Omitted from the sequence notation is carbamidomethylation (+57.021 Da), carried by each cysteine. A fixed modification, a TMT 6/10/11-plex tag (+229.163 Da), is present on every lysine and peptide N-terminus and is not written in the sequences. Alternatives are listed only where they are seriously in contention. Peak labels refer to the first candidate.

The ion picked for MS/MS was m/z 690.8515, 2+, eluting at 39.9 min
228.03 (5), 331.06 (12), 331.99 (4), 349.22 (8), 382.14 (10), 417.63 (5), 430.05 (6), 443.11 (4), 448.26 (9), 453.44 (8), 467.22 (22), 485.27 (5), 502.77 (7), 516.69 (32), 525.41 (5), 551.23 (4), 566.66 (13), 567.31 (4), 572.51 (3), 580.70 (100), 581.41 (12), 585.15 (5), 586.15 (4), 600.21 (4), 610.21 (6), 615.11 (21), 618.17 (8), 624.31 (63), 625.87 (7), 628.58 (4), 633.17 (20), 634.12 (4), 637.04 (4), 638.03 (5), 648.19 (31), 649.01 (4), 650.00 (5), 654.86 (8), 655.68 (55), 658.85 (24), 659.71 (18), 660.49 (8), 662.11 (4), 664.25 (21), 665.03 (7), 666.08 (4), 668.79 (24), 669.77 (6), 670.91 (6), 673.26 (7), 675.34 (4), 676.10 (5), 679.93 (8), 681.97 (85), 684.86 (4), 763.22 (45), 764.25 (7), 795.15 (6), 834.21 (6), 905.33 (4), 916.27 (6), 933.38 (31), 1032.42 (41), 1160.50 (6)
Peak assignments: 331.06 [y(3)-H2O]; 349.22 [y(3)]; 430.05 [y(4)-H2O]; 448.26 [y(4)]; 467.22 [b(6)++]; 516.69 [b(7)++]; 580.70 [b(8)++]; 600.21 [y(6)-H2O]; 618.17 [y(6)]; 624.31 [b(9)++]; 648.19 [b(3)]; 649.01 [b(3) M+1]; 681.97 [p-H2O++]; 763.22 [b(4)]; 764.25 [b(4) M+1]; 834.21 [b(5)]; 916.27 [b(6)-NH3]; 933.38 [b(6)]; 1032.42 [b(7)]; 1160.50 [b(8)]
Peptide: RFDDAVVQSD
Reliability: almost certain, 99%
Modified residues: only the fixed ones
Elemental formula: C56[13C]4H94N15[15N]O21
Monoisotopic mass: 1379.6884 Da
Bond coverage: 7 of 9
Source protein: Heat shock cognate 71 kDa protein (Hspa8, P63017)
Taxon: Mus musculus
Precursor neutral mass: 1379.688 Da
Termini: one end was not made by the enzyme

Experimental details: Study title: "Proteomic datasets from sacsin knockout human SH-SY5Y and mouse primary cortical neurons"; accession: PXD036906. Sample: Mus musculus. Enzymatic digestion was performed using trypsin. Ions fragmented via CID. Fragment m/z values are accurate only to about 0.5.